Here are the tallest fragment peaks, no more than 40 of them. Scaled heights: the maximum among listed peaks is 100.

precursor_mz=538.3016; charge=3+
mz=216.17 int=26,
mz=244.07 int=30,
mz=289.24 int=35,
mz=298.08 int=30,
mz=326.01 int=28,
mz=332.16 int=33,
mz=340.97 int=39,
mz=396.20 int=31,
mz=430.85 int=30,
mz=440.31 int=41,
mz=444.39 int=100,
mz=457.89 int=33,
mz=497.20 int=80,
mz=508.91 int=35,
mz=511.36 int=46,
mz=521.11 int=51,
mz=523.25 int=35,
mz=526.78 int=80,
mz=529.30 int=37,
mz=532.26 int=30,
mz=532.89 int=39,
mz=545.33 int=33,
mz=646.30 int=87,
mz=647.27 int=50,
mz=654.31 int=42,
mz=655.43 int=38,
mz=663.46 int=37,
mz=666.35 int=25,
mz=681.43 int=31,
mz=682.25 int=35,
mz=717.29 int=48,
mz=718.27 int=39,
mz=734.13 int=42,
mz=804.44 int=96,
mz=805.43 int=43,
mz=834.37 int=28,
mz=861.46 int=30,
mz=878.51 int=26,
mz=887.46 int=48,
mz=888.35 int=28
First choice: KPGLTPSQSATTPVTK
Estimated confidence: 99%
Mass error: -0.1 ppm | Intensity explained: 41% | Bonds covered: 11 of 15 | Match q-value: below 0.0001 | Protein: CTTNBP2 N-terminal-like protein (Cttnbp2nl, Q99LJ0) | Residues: 585-600 | Organism: Mus musculus | Neutral mass: 1611.883 Da
Explained peaks:
- 298.08: b6++
- 396.20: b4
- 444.39: y4
- 497.20: b5
- 532.26: precursor-H2O+++
- 545.33: y5
- 646.30: y6
- 666.35: y13++
- 681.43: b7
- 717.29: y7
- 734.13: b15++
- 804.44: y8
- 805.43: y8 iso1
- 878.51: b9-H2O

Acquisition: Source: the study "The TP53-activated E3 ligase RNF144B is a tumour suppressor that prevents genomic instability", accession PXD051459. Sample: Mus musculus. Experimental condition: material: oncogene-expressing (E1A, HRas G12V) mouse embryonic fibroblasts; genotype: Rnf144b knockdown (shRNA); medium: DMEM with 10% FBS. Peptides were produced with trypsin as the protease. The instrument in this experiment was Orbitrap Eclipse; ions were fragmented by HCD. Fragment tolerance: 0.5 m/z.